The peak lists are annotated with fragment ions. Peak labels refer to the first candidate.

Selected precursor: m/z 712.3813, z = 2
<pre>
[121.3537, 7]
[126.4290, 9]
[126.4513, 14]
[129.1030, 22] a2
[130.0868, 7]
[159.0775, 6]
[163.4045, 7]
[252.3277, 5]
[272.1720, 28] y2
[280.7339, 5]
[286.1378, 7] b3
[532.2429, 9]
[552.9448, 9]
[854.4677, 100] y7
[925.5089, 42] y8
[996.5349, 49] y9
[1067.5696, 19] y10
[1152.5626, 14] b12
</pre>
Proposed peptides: {"VGEAAAAPVKEEPR": "90%"}
Theoretical neutral mass: 1422.7467 Da
Precursor mass error: +1.0 ppm
Share of listed intensity explained: 78%
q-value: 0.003
Protein: SURP motif domain-containing protein (SMACR_06804, A0A8S8ZI77)
Species: Sordaria macrospora

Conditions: Taxonomy: Sordaria macrospora. Protein digestion was performed with trypsin.